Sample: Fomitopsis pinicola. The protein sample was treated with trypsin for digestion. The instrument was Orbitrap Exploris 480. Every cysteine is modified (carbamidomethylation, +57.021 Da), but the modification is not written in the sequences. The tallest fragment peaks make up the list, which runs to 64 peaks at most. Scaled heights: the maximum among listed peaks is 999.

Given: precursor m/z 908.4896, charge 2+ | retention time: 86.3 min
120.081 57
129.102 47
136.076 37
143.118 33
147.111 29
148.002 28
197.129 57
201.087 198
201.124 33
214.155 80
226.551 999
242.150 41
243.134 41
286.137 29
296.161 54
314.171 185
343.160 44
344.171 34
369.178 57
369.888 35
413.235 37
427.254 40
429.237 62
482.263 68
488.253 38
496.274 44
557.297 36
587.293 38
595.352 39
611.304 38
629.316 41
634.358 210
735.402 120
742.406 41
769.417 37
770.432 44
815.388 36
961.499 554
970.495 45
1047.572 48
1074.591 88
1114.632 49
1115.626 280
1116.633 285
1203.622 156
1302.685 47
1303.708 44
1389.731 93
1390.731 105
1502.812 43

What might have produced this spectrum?
* EALLSVEIPETPGSFVK (0.99)

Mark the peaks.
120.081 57 Imm-F
129.102 47 y1-H2O
136.076 37 unassigned
143.118 33 unassigned
147.111 29 y1
148.002 28 unassigned
197.129 57 unassigned
201.087 198 b2
201.124 33 int. LS
214.155 80 unassigned
226.551 999 unassigned
242.150 41 unassigned
243.134 41 int. EI
286.137 29 unassigned
296.161 54 b3-H2O
314.171 185 b3
343.160 44 int. TPGS
344.171 34 unassigned
369.178 57 unassigned
369.888 35 unassigned
413.235 37 unassigned
427.254 40 b4
429.237 62 int. LSVE
482.263 68 unassigned
488.253 38 int. PGSFV
496.274 44 b5-H2O
557.297 36 unassigned
587.293 38 unassigned
595.352 39 b6-H2O
611.304 38 unassigned
629.316 41 unassigned
634.358 210 y6
735.402 120 y7
742.406 41 b7
769.417 37 unassigned
770.432 44 unassigned
815.388 36 unassigned
961.499 554 y9
970.495 45 unassigned
1047.572 48 unassigned
1074.591 88 y10
1114.632 49 unassigned
1115.626 280 unassigned
1116.633 285 unassigned
1203.622 156 y11
1302.685 47 y12
1303.708 44 unassigned
1389.731 93 y13
1390.731 105 y13 iso1
1502.812 43 y14

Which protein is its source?
Threonine dehydratase (FOMPIDRAFT_1113583, S8EK27, Fomitopsis schrenkii), residues 367 to 383.

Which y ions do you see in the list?
y1, y6, y7, y9, y10, y11, y12, y13 and y14.

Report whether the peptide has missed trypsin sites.
There are none.

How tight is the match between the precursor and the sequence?
The calculated m/z comes out at 908.4906, for an error of -1.1 ppm.